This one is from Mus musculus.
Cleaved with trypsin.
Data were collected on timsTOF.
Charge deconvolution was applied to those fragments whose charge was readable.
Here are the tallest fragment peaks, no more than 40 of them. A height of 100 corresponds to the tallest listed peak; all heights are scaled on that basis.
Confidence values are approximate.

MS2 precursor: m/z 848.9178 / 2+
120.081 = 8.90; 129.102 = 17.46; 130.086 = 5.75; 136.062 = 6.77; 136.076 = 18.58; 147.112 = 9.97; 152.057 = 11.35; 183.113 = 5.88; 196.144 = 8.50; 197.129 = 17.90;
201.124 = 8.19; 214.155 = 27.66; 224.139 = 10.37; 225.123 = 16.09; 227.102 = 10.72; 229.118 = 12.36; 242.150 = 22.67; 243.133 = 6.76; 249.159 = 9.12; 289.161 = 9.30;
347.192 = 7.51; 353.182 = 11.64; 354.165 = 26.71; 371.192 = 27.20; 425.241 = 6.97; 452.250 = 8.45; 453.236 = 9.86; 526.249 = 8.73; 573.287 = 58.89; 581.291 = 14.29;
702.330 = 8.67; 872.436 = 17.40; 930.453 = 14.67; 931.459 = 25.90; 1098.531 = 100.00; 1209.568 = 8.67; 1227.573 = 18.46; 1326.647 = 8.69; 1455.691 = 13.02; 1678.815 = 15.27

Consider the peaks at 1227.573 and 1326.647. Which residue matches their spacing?
gap=99.074; residue=valine (V); residue mass=99.068

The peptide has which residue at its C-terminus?
Lysine [K].

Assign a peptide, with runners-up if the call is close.
QLEVEPEGLEPEAEK (99%)

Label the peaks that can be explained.
y1-H2O = 129.102; y1-NH3 = 130.086; y1 = 147.112; internal EV-CO = 201.124; a2 = 214.155; b2-H2O = 224.139; b2-NH3 = 225.123; internal EP = 227.102; internal EV = 229.118; b2 = 242.150; internal LE = 243.133; y3 = 347.192; b3-H2O = 353.182; b3-NH3 = 354.165; b3 = 371.192; b4-H2O = 452.250; b4-NH3 = 453.236; internal PEGLE = 526.249; y5 = 573.287; b5-H2O = 581.291; y6 = 702.330; y8 = 872.436; y10 = 1098.531; y11-H2O = 1209.568; y11 = 1227.573; y12 = 1326.647; y13 = 1455.691